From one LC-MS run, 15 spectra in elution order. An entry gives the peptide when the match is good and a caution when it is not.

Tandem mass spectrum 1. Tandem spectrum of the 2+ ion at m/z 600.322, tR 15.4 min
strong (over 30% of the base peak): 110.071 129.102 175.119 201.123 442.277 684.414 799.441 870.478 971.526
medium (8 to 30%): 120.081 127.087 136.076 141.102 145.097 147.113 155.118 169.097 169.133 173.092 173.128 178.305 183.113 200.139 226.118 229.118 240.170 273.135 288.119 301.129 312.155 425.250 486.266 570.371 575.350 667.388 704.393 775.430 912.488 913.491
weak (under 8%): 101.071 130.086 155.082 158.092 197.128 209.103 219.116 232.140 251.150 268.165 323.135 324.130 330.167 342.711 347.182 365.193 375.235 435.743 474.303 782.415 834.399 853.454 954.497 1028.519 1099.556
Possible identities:
1) DITADNKPLGR (0.99)
Fragment ions: 175.119 y(1), 232.140 y(2), 442.277 y(4), 570.371 y(5), 684.414 y(6), 342.711 y(6)++, 799.441 y(7), 870.478 y(8), 435.743 y(8)++, 971.526 y(9), 486.266 y(9)++, 229.118 b(2), 330.167 b(3), 158.092 y(1)-NH3, 425.250 y(4)-NH3, 667.388 y(6)-NH3, 782.415 y(7)-NH3, 853.454 y(8)-NH3, 954.497 y(9)-NH3, 312.155 b(3)-H2O, 201.123 a(2), 145.097 internal TA-CO, 155.082 internal TA-H2O, 173.092 internal TA, 268.165 internal PLG, 288.119 internal TAD

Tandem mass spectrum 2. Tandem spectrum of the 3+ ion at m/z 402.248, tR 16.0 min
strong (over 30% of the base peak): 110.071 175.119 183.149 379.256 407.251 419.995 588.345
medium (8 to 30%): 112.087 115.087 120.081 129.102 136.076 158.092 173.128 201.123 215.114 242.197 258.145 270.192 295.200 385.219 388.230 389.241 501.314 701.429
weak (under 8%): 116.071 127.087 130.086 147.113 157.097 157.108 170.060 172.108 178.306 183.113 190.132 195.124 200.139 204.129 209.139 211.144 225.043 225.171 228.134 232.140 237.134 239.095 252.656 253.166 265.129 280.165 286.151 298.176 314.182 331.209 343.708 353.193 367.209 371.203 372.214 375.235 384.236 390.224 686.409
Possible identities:
1) RLHPISIGVGR (0.99)
Fragment ions: 175.119 y(1), 232.140 y(2), 331.209 y(3), 388.230 y(4), 501.314 y(5), 588.345 y(6), 701.429 y(7), 270.192 b(2), 407.251 b(3), 204.129 b(3)++, 252.656 b(4)++, 157.108 y(1)-H2O, 158.092 y(1)-NH3, 215.114 y(2)-NH3, 314.182 y(3)-NH3, 371.203 y(4)-NH3, 253.166 b(2)-NH3, 127.087 b(2)-NH3++, 389.241 b(3)-H2O, 390.224 b(3)-NH3, 195.124 b(3)-H2O++, 686.409 b(6)-H2O, 343.708 b(6)-H2O++, 242.197 a(2), 379.256 a(3), 129.102 internal GV-CO, 157.097 internal GV, 173.128 internal IS-CO, 183.113 internal IS-H2O, 183.149 internal PI-CO, 201.123 internal IS, 211.144 internal PI, 258.145 internal SIG, 280.165 internal PIS-H2O, 298.176 internal PIS, 110.071 imm H, 112.087 imm R-NH3

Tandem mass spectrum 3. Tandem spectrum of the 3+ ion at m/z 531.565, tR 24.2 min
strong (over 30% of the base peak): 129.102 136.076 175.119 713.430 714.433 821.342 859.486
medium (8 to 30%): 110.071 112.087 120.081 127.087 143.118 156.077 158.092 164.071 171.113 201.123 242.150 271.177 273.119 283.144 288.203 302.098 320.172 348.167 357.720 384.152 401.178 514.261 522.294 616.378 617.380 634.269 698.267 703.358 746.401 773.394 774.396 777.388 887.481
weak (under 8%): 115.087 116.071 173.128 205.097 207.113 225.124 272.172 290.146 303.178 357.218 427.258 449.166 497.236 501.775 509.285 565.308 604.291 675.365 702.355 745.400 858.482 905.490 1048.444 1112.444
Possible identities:
1) VAYFGEDIGM[Oxidation]NSHH (0.40)
Fragment ions: 156.077 y(1), 698.267 y(6), 1112.444 y(10), 171.113 b(2), 634.269 y(6)-CH4SO, 1048.444 y(10)-CH4SO, 143.118 a(2), 110.071 imm H, 120.081 imm F, 136.076 imm Y

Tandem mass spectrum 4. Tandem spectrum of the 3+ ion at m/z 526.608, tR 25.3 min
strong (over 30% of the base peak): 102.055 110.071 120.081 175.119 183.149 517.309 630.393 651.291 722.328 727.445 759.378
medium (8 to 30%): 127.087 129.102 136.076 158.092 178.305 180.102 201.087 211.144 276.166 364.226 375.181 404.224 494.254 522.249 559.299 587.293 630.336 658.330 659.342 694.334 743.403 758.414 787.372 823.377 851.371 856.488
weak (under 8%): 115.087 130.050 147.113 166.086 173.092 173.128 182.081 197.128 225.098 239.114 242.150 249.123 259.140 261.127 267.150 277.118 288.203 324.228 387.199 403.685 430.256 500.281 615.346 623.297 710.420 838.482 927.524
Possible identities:
1) RAM[Oxidation]FEAEPILQTR (0.99)
Fragment ions: 175.119 y(1), 276.166 y(2), 404.224 y(3), 517.309 y(4), 630.393 y(5), 727.445 y(6), 364.226 y(6)++, 856.488 y(7), 927.524 y(8), 375.181 b(3), 522.249 b(4), 651.291 b(5), 722.328 b(6), 851.371 b(7), 158.092 y(1)-NH3, 259.140 y(2)-NH3, 387.199 y(3)-NH3, 500.281 y(4)-NH3, 710.420 y(6)-NH3, 838.482 y(7)-H2O, 587.293 b(5)-CH4SO, 658.330 b(6)-CH4SO, 787.372 b(7)-CH4SO, 494.254 a(4), 623.297 a(5), 694.334 a(6), 823.377 a(7), 173.092 internal EA-CO, 183.149 internal PI-CO, 201.087 internal EA, 211.144 internal PI, 242.150 internal LQ, 249.123 internal FE-CO, 277.118 internal FE, 324.228 internal PIL, 102.055 imm E, 120.081 imm F

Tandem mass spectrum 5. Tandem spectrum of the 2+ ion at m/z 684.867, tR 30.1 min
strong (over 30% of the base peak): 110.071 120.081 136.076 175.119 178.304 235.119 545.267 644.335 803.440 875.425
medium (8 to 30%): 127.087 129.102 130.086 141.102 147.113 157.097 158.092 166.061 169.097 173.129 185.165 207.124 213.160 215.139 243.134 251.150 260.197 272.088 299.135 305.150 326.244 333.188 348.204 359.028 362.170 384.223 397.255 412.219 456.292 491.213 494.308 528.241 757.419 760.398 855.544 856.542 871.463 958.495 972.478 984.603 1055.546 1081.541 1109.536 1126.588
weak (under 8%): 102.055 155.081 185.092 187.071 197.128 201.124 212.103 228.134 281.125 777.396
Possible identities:
1) [Formyl]-IYGEIRDPHLK (0.85)
Fragment ions: 147.113 y(1), 260.197 y(2), 397.255 y(3), 494.308 y(4), 305.150 b(2), 362.170 b(3), 491.213 b(4), 760.398 b(6), 875.425 b(7), 972.478 b(8), 1109.536 b(9), 129.102 y(1)-H2O, 130.086 y(1)-NH3, 1081.541 a(9), 348.204 internal PHL, 102.055 imm E, 110.071 imm H, 136.076 imm Y

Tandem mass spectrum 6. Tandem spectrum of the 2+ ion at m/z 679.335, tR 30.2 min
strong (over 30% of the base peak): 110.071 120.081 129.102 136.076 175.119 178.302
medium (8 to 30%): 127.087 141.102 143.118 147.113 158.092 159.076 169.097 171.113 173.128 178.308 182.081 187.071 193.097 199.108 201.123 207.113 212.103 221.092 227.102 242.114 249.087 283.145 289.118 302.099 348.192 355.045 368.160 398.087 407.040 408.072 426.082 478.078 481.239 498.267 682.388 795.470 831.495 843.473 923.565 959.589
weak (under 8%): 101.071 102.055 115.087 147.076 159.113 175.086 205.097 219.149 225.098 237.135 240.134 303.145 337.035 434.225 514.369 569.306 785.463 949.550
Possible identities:
1) GYFVVAESATADK (0.30)
Fragment ions: 147.113 y(1), 434.225 y(4), 221.092 b(2), 368.160 b(3), 129.102 y(1)-H2O, 193.097 a(2), 102.055 imm E, 120.081 imm F, 136.076 imm Y

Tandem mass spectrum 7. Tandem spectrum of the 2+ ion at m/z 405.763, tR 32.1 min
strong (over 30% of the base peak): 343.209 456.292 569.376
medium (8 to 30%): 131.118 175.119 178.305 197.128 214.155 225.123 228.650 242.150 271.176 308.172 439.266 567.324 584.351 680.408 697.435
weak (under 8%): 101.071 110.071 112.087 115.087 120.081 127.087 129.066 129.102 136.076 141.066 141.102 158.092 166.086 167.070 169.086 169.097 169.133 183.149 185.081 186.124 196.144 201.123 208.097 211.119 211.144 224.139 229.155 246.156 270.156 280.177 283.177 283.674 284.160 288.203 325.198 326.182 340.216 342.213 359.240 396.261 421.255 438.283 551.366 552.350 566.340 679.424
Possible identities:
1) LIQLPAR (0.99)
Fragment ions: 175.119 y(1), 246.156 y(2), 343.209 y(3), 456.292 y(4), 228.650 y(4)++, 584.351 y(5), 697.435 y(6), 158.092 y(1)-NH3, 325.198 y(3)-H2O, 326.182 y(3)-NH3, 438.283 y(4)-H2O, 439.266 y(4)-NH3, 567.324 y(5)-NH3, 680.408 y(6)-NH3, 141.102 internal PA-CO, 169.097 internal PA, 183.149 internal LP-CO, 211.144 internal LP, 214.155 internal IQ-CO, 242.150 internal IQ, 101.071 imm Q, 112.087 imm R-NH3

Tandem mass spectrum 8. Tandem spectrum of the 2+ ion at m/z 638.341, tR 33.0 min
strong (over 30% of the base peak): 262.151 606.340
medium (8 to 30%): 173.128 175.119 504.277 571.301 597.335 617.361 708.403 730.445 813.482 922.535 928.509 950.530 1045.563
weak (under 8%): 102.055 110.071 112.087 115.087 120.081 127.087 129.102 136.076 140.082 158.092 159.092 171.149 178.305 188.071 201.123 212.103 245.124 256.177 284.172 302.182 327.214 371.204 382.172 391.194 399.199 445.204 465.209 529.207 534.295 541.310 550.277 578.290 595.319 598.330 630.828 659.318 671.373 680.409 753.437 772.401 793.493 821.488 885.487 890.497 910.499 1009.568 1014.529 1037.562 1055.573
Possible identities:
1) [Formyl]-VRDM[Oxidation]LILESR (0.85)
Fragment ions: 175.119 y(1), 262.151 y(2), 391.194 y(3), 504.277 y(4), 617.361 y(5), 730.445 y(6), 284.172 b(2), 399.199 b(3), 659.318 b(5), 772.401 b(6), 885.487 b(7), 1014.529 b(8), 158.092 y(1)-NH3, 245.124 y(2)-NH3, 813.482 y(7)-CH4SO, 928.509 y(8)-CH4SO, 382.172 b(3)-NH3, 529.207 b(4)-NH3, 595.319 b(5)-CH4SO, 708.403 b(6)-CH4SO, 821.488 b(7)-CH4SO, 950.530 b(8)-CH4SO, 1037.562 b(9)-CH4SO, 256.177 a(2), 371.204 a(3), 606.340 prec-CH4SO++, 102.055 imm E, 112.087 imm R-NH3

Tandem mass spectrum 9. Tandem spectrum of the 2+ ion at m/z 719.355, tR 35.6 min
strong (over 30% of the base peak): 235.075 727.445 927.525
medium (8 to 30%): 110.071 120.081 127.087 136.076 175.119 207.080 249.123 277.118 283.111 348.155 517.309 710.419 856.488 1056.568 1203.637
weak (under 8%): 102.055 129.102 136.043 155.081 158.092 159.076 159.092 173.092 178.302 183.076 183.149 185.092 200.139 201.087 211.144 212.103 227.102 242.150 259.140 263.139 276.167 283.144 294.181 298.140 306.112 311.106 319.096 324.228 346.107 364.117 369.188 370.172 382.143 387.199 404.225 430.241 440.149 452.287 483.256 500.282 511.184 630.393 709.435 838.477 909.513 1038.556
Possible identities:
1) AM[Dioxidation]FEAEPILQTR (0.85)
Fragment ions: 175.119 y(1), 276.167 y(2), 404.225 y(3), 517.309 y(4), 630.393 y(5), 727.445 y(6), 856.488 y(7), 927.525 y(8), 1056.568 y(9), 1203.637 y(10), 235.075 b(2), 382.143 b(3), 511.184 b(4), 158.092 y(1)-NH3, 259.140 y(2)-NH3, 387.199 y(3)-NH3, 500.282 y(4)-NH3, 709.435 y(6)-H2O, 710.419 y(6)-NH3, 838.477 y(7)-H2O, 909.513 y(8)-H2O, 1038.556 y(9)-H2O, 207.080 a(2), 173.092 internal EA-CO, 183.076 internal EA-H2O, 183.149 internal PI-CO, 201.087 internal EA, 211.144 internal PI, 227.102 internal EP, 242.150 internal LQ, 249.123 internal FE-CO, 277.118 internal FE, 283.111 internal M[Dioxidation]F-CO, 298.140 internal AEP, 311.106 internal M[Dioxidation]F, 324.228 internal PIL, 348.155 internal FEA, 440.149 internal M[Dioxidation]FE, 452.287 internal PILQ, 102.055 imm E, 120.081 imm F

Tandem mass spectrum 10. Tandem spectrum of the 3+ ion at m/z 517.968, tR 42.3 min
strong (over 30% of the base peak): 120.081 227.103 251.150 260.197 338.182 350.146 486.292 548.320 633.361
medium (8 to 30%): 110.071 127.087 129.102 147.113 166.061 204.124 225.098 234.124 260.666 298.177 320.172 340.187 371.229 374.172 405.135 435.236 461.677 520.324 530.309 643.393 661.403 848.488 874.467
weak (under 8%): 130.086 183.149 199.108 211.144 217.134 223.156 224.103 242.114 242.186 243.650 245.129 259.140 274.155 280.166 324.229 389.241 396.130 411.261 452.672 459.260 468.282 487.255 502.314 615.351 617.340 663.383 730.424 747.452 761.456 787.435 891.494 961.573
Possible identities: unidentified

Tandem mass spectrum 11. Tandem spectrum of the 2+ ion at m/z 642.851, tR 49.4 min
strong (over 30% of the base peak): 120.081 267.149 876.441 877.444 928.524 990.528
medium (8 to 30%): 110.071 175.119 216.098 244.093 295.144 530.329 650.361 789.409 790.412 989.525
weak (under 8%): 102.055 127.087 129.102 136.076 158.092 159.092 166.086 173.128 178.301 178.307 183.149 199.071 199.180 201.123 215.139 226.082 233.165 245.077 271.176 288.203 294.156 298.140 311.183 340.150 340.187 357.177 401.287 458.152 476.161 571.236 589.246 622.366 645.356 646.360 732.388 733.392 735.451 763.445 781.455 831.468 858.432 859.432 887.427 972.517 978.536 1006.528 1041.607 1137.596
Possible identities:
1) NELPGRPLELF (0.95)
Fragment ions: 166.086 y(1), 831.468 y(7), 928.524 y(8), 1041.607 y(9), 244.093 b(2), 357.177 b(3), 1006.528 b(9), 226.082 b(2)-H2O, 340.150 b(3)-NH3, 216.098 a(2), 978.536 a(9), 311.183 internal PGR, 340.187 internal ELP, 650.361 internal PGRPLE, 102.055 imm E, 120.081 imm F

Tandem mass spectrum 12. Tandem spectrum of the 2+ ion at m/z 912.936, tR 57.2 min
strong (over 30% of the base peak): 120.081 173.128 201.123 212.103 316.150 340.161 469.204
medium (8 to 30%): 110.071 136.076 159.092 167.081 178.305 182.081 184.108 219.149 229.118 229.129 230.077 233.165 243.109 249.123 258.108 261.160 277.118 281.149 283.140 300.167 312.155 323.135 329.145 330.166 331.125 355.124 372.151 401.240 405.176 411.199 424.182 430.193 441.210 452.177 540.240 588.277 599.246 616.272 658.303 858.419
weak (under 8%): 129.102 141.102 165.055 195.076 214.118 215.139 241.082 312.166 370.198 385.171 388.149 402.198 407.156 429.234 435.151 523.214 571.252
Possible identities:
1) SIDITDNVAPNQEFVY (0.60)
Fragment ions: 182.081 y(1), 281.149 y(2), 201.123 b(2), 316.150 b(3), 429.234 b(4), 858.419 b(8), 173.128 a(2), 401.240 a(4), 283.140 internal APN, 312.155 internal DIT-H2O, 329.145 internal DNV, 330.166 internal DIT, 331.125 internal TDN, 340.161 internal PNQ, 372.151 internal NQE, 405.176 internal QEF, 411.199 internal APNQ, 430.193 internal TDNV, 469.204 internal PNQE, 616.272 internal PNQEF, 120.081 imm F, 136.076 imm Y

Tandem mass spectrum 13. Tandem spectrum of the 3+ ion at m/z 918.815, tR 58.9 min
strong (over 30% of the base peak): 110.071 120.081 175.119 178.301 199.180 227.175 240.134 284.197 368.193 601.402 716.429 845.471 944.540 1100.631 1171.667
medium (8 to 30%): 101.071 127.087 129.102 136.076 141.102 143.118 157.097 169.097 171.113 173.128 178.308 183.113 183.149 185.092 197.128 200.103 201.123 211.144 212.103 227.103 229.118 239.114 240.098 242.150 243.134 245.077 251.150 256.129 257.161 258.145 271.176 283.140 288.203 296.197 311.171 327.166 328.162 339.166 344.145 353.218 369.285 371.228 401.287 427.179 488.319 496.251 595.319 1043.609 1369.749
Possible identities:
1) LLGLSPAAQQVEDN[Deamidated]MAGVLEDLSIIR as its M+1 isotope (0.55)
2) LLGLSPAAQ[Deamidated]QVEDNMAGVLEDLSIIR as its M+1 isotope (0.15)
3) LLGLSPAAQQ[Deamidated]VEDNMAGVLEDLSIIR as its M+1 isotope (0.15)
Fragment ions under the best match: 175.119 y(1), 288.203 y(2), 401.287 y(3), 488.319 y(4), 601.402 y(5), 716.429 y(6), 845.471 y(7), 227.175 b(2), 284.197 b(3), 271.176 y(2)-NH3, 199.180 a(2), 240.134 internal PAA, 256.129 internal SPA, 258.145 internal GLS, 327.166 internal SPAA, 328.162 internal AQQ, 344.145 internal VED, 368.193 internal PAAQ, 371.228 internal LGLS, 496.251 internal PAAQQ, 595.319 internal PAAQQV, 101.071 imm Q

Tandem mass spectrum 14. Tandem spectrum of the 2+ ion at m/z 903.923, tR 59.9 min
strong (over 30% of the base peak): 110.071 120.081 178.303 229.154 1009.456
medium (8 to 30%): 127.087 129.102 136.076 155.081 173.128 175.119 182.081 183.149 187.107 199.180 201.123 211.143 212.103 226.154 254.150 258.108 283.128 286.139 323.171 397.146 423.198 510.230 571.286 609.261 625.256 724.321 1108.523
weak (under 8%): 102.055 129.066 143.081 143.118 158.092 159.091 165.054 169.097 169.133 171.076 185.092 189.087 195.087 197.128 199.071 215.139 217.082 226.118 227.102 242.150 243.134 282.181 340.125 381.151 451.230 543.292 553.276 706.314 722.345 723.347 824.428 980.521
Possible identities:
1) DSHGIDVLGDVIESSTY (0.99)
Fragment ions: 182.081 y(1), 283.128 y(2), 340.125 b(3), 397.146 b(4), 510.230 b(5), 625.256 b(6), 724.321 b(7), 1009.456 b(10), 1108.523 b(11), 706.314 b(7)-H2O, 286.139 internal GID, 423.198 internal HGID, 102.055 imm E, 110.071 imm H, 136.076 imm Y

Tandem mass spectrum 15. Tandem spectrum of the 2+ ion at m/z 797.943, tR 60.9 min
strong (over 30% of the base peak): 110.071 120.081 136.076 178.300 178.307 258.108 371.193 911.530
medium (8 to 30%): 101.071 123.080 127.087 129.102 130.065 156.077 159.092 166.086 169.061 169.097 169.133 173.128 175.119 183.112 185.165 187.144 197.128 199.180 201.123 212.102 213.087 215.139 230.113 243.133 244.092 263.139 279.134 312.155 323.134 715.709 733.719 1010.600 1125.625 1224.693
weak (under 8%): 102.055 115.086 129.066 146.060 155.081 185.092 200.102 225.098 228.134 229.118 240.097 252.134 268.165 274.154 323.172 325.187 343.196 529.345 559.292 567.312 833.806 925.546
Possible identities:
1) [Formyl]-TGAIVDVPVGEAILGR (0.40)
Fragment ions: 175.119 y(1), 529.345 y(5), 911.530 y(9), 1010.600 y(10), 1125.625 y(11), 1224.693 y(12), 258.108 b(3), 371.193 b(4), 169.061 b(2)-H2O, 240.097 b(3)-H2O, 102.055 a(1), 230.113 a(3), 343.196 a(4), 312.155 internal DVP, 567.312 internal PVGEAI

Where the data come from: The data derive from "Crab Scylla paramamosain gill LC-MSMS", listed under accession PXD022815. Sampled organism(s): Scylla paramamosain. Label-free proteomics of mud crab gills to study responses to low (5 ppt) and high (33 ppt) salinity compared with 25 ppt control, after 6 hours and 10 days of exposure. Three individuals per group were sampled. Proteolysis: trypsin. Data were collected with HCD fragmentation on Orbitrap Fusion Lumos.